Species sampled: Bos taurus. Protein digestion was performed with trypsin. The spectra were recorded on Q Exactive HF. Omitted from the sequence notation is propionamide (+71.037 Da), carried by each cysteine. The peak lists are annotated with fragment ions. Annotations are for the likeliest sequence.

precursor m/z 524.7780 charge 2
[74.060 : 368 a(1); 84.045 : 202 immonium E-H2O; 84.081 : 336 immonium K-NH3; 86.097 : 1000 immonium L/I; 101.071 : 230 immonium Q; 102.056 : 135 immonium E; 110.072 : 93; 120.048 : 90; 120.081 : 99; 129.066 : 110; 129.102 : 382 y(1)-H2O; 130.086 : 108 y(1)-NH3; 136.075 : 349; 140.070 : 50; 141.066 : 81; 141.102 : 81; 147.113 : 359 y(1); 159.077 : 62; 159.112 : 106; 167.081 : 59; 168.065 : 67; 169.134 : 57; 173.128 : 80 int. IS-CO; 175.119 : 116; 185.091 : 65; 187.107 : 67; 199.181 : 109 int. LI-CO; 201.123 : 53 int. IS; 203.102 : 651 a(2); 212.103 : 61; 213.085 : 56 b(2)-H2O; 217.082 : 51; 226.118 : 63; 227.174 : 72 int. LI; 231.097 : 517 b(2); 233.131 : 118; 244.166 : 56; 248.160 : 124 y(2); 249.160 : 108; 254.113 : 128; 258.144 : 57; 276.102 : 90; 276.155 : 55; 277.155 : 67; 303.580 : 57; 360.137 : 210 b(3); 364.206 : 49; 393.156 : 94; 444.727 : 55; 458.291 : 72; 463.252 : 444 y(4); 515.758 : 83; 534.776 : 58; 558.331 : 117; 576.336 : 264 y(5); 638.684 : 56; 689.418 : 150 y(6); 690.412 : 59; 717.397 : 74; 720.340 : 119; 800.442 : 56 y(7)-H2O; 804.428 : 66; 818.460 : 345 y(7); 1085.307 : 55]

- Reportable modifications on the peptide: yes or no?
  No reportable modification.

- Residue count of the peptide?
  The peptide has 9 residues.

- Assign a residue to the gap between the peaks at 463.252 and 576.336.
  A gap of 113.084 fits leucine or isoleucine (L/I), residue mass 113.084.

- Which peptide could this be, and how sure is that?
  TEELISQTK 99%